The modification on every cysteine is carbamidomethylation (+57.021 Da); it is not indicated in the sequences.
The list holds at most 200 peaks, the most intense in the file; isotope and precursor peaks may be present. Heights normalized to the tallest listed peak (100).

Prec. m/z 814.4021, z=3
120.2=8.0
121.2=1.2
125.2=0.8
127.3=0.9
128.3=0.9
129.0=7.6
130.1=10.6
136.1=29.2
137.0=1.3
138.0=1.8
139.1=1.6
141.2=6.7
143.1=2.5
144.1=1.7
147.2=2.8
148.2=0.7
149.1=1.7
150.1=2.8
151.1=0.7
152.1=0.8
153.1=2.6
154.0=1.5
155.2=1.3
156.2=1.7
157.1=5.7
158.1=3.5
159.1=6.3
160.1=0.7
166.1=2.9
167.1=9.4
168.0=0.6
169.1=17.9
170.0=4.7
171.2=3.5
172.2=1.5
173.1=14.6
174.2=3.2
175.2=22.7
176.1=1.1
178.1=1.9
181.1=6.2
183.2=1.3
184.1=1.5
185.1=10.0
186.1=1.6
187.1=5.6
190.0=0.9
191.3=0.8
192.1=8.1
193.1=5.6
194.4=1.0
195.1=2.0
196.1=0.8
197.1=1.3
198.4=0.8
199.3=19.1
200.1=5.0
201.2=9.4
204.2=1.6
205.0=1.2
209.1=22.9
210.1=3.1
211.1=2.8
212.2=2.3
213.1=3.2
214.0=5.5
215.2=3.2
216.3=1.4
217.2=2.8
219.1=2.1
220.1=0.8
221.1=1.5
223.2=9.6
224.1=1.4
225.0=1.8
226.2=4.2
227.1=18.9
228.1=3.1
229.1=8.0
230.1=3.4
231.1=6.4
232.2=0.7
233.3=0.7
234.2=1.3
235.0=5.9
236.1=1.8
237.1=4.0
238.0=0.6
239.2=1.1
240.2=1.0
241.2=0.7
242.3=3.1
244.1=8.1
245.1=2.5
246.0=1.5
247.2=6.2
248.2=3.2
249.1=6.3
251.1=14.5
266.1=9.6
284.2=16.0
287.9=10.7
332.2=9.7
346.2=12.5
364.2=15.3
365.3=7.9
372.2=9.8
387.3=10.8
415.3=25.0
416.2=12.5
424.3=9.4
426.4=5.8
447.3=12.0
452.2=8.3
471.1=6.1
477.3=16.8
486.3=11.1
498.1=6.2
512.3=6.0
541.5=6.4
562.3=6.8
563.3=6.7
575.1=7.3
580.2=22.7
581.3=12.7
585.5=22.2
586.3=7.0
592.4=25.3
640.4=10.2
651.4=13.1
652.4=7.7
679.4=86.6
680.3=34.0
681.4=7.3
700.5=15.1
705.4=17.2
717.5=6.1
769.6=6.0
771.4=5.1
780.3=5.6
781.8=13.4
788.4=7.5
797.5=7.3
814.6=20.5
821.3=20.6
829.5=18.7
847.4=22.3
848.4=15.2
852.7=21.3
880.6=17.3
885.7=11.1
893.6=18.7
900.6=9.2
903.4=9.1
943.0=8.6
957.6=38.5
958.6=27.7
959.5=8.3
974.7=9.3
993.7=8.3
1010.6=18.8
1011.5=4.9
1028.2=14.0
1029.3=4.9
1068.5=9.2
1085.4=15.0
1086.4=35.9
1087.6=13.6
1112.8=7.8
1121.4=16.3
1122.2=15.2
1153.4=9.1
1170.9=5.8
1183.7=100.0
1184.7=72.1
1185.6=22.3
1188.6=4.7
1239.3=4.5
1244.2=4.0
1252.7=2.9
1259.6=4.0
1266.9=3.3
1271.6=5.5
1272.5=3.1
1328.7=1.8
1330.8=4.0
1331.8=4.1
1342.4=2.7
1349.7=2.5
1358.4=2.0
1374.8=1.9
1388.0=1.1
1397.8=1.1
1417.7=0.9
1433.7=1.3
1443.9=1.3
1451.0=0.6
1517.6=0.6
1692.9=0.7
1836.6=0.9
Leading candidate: AHGWQVPAYTM(+15.99)PEGAEDVVVLR (confident)
Molecular formula: C109H165N29O33S
Calculated mass: 2440.1845 Da
Mass error: -0.0 ppm
Bonds covered: 18 of 21
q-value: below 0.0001
Precursor neutral mass: 2440.184 Da
Matched peaks: y11 = 1183.7, b6 = 679.4, y11 isotope = 1184.7, y9 = 957.6, y10 = 1086.4, b6 isotope = 680.3, imm. Y = 136.1, y9 isotope = 958.6, y11++ = 592.4, y7++ or b8-H2O++ = 415.3, b2 = 209.1, b5 = 580.2, y1 = 175.2, b8 = 847.4, y5 = 585.5, b4++ = 227.1, b9 = 1010.6, y7 = 829.5, b8 isotope = 848.4, y6 = 700.5, b19++ = 1028.2, y10 isotope = 1087.6, a6 = 651.4, y4 = 486.3, y3 = 387.3, b3 = 266.1, b8++ or a4 = 424.3, y8 = 900.6, b4 = 452.2, y5 isotope = 586.3, b5-H2O = 562.3, imm. W = 159.1, a2 = 181.1, y1-H2O = 157.1, b14++ = 771.4, b9 isotope = 1011.5, y12 isotope = 1331.8, y12 = 1330.8

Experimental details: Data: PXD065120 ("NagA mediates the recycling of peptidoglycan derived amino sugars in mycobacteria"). Sample from Mycolicibacterium smegmatis. Sample details: material: whole cells; medium: Middlebrook 7H9; time: mid-exponential phase (OD600 0.8); genotype: wild type. Peptides were generated by digestion with trypsin. Measurements were performed with Orbitrap Fusion as the instrument. Expect fragment mass errors of up to 0.5 m/z.